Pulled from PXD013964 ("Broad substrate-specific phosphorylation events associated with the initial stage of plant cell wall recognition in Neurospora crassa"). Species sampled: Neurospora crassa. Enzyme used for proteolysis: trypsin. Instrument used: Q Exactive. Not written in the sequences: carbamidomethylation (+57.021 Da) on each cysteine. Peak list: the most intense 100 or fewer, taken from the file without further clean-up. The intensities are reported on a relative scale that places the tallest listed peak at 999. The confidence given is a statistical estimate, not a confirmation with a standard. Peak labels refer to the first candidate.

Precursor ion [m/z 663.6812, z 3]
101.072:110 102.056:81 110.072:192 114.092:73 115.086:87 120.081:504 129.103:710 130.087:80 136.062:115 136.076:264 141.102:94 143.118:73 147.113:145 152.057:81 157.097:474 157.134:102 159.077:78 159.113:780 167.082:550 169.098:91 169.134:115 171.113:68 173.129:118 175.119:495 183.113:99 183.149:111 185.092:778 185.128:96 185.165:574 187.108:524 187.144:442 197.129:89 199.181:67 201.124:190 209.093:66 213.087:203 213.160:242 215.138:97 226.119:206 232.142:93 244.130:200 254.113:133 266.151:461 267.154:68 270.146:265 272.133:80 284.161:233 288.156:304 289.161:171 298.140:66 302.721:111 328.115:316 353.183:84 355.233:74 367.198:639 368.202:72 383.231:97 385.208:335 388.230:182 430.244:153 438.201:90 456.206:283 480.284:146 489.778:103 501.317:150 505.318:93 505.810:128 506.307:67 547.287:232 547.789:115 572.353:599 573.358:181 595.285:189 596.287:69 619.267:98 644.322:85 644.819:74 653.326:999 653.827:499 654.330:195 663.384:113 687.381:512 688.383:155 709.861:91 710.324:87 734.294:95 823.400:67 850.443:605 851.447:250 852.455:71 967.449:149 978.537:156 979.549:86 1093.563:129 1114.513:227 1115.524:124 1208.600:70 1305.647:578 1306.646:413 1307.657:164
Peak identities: 175.119 = y1 | 388.230 = y3 | 501.317 = y4 | 572.353 = y5 | 687.381 = y6 | 850.443 = y7 | 978.537 = y8 | 489.778 = y8 2+ | 1093.563 = y9 | 547.287 = y9 2+ | 1208.600 = y10 | 1305.647 = y11 | 653.326 = y11 2+ | 709.861 = y12 2+ | 187.108 = b2 | 284.161 = b3 | 272.133 = y2-NH3 | 644.322 = y11-H2O 2+ | 169.098 = b2-H2O | 266.151 = b3-H2O | 353.183 = b4-H2O | 159.113 = a2 | 270.146 = int(SVT-H2O) | 288.156 = int(SVT) | 328.115 = int(PDD) | 385.208 = int(PSVT) | 456.206 = int(PDDK) | 136.076 = imm(Y) | 267.154 = b3-H2O isotope | 547.789 = y9 2+ isotope | 573.358 = y5 isotope | 644.819 = y11-H2O 2+ isotope | 653.827 = y11 2+ isotope | 654.330 = y11 2+ 2nd isotope | 688.383 = y6 isotope | 851.447 = y7 isotope | 852.455 = y7 2nd isotope | 979.549 = y8 isotope | 1306.646 = y11 isotope | 1307.657 = y11 2nd isotope
Peptide call: VSPSVTIPDDKYDALVNR, near certain, 99%
PTMs: none | Formula: C87H141N23O30 | Matched intensity: 51% | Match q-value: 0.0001 | Protein match: Malate dehydrogenase (tca-16, U9WGI5) | Precursor neutral mass: 1988.022 Da